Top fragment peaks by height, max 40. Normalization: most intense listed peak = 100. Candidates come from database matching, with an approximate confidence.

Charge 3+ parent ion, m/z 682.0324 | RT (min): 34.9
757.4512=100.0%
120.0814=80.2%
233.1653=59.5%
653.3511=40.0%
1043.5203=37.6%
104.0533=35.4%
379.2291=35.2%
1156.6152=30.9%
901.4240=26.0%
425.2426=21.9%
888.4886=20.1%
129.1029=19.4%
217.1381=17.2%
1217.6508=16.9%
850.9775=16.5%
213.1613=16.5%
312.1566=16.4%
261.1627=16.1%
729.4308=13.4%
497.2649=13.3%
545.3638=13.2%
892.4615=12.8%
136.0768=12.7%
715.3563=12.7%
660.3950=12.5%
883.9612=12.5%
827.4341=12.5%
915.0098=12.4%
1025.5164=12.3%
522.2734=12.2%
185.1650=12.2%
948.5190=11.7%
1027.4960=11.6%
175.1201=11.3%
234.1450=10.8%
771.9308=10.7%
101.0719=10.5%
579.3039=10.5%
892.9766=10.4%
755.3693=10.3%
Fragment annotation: 234.1450: y2, 545.3638: y5, 660.3950: y6, 757.4512: y7, 379.2291: y7++, 888.4886: y8, 1217.6508: y11, 892.4615: y16++, 261.1627: b2, 827.4341: b7, 1043.5203: b9, 1156.6152: b10, 129.1029: y1-H2O, 883.9612: y16-NH3++, 1025.5164: b9-H2O, 233.1653: a2, 185.1650: int(VL-CO), 213.1613: int(VL), 312.1566: int(PDV), 425.2426: int(PDVL), 101.0719: imm(Q), 104.0533: imm(M), 120.0814: imm(F)
Rank 1: FLQTSHISEIMPDVLVSK (0.90)
PTMs: none
Elemental formula: C92H150N22O28S
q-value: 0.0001

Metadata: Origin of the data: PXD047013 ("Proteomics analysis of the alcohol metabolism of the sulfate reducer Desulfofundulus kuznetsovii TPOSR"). The origin of the sample is Desulfofundulus sp. TPOSR. Sample conditions: strain: TPOSR (DSM 110707); genome: GCF_011393055.1; material: cells; treatment: lactate (20 mM) as electron donor; time: mid-exponential phase. Proteolysis was carried out with trypsin. Tandem mass spectra were obtained on Orbitrap Exploris 480 by means of HCD fragmentation.